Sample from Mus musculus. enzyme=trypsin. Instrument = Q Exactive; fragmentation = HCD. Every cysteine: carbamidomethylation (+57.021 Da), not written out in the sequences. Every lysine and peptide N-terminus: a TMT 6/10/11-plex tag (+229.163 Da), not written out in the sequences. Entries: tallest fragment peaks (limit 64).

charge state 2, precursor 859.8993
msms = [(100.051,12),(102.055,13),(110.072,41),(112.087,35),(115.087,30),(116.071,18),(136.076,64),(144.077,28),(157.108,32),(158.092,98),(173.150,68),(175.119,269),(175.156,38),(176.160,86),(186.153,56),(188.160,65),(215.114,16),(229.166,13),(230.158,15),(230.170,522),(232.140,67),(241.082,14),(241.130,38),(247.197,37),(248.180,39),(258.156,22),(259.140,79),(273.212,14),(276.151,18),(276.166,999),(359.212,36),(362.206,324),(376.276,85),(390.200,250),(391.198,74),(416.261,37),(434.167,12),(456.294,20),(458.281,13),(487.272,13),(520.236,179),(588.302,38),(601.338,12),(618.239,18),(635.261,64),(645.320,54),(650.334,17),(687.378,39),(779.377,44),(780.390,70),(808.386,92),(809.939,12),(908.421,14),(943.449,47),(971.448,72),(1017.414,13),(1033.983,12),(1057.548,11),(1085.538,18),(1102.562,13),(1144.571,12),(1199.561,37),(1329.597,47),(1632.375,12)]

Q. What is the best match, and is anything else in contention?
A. CPTGYYLN(deam)EDTR
P(correct): 99%

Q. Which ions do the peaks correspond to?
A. imm E = 102.055 | imm R-17 = 112.087 | imm Y = 136.076 | y1-18 = 157.108 | y1-17 = 158.092 | y1 = 175.119 | whole tag = 230.170 | y2-18 = 258.156 | y2-17 = 259.140 | y2 = 276.166 | a1 = 362.206 | b1 = 390.200 | y4 = 520.236 | b3 = 588.302 | y5-17 = 618.239 | y5 = 635.261 | b4 = 645.320 | a5 = 780.390 | b5 = 808.386 | a6 = 943.449 | b6 = 971.448 | b8 = 1199.561 | y11 = 1329.597

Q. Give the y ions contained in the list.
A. y1, y2, y4, y5 and y11.

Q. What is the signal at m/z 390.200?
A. The signal at m/z 390.200 corresponds to b1, namely the first residue (C), charge 1+.